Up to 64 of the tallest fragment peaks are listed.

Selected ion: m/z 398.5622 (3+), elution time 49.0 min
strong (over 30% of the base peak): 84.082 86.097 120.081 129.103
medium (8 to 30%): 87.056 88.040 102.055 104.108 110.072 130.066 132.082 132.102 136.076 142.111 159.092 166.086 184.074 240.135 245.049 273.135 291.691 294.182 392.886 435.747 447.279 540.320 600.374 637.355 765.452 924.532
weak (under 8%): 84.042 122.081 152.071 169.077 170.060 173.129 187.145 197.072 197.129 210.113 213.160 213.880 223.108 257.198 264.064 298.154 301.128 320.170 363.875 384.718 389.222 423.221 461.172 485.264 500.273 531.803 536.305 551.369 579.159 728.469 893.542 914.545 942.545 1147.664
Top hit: NWKKTLEKF (secure, 99%)
Molecular formula: C57H88N14O14
Theoretical neutral mass: 1192.6604 Da
Precursor error: +3.6 ppm
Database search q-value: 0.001
Protein's organism: Homo sapiens
Measured neutral mass: 1192.665 Da
Order taken from the database: none
Labelled peaks: 166.086 is y1 | 294.182 is y2 | 423.221 is y3 | 536.305 is y4 | 637.355 is y5 | 765.452 is y6 | 893.542 is y7 | 447.279 is y7 2+ | 540.320 is y8 2+ | 301.128 is b2 | 531.803 is y8-NH3 2+ | 87.056 is a1 | 273.135 is a2 | 392.886 is p-NH3 3+ | 84.082 is imm(K-NH3) | 86.097 is imm(L/I) | 102.055 is imm(E) | 120.081 is imm(F) | 159.092 is imm(W)

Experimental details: The biological material was derived from Homo sapiens. Proteolytic digestion was not part of the sample preparation. The mass spectrometer used for acquisition was orbitrap.